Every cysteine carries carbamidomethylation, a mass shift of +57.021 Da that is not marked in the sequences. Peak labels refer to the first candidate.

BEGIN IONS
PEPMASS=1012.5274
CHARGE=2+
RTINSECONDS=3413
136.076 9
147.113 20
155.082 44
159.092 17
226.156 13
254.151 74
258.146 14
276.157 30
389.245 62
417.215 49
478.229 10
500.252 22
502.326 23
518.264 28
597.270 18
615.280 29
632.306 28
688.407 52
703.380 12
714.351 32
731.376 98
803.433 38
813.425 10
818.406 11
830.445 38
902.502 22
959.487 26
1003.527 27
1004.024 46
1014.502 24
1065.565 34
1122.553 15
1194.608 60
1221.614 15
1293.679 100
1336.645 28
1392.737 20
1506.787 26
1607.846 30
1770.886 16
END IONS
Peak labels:
y1 +K 147.113
y2 +E 276.157
y3 +L 389.245
y4 +I 502.326
y5 +W 688.407
y6 +D 803.433
y7 +V 902.502
y8 +Y 1065.565
y9 +E 1194.608
y10 +V 1293.679
y11 +V 1392.737
y12 +N 1506.787
y13 +T 1607.846
b2 +PG 155.082
b3 +V 254.151
b4 +Y 417.215
b5 +T 518.264
b6 +N 632.306
b7 +V 731.376
b8 +V 830.445
b9 +E 959.487
b10 +Y 1122.553
b11 +V 1221.614
b12 +D 1336.645
y2-H2O 258.146
b5-H2O 500.252
b6-NH3 615.280
b7-NH3 714.351
b8-NH3 813.425
a3 226.156
a7 703.380
prec-H2O²⁺ 1003.527
internal VYTN 478.229
immonium Y 136.076
immonium W 159.092
prec-H2O²⁺ isotope 1004.024
Matches:
- PGVYTNVVEYVDWILEK, 99%
PTMs: none; Chemical formula: C96H142N20O28; Backbone bonds with an ion: 15 of 16; Protein's organism: Homo sapiens; Neutral mass: 2023.040 Da; Order not fixed by the main ion series: P1-G2

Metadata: The origin of the sample is Homo sapiens. The digest was prepared with trypsin. Fragmentation by HCD.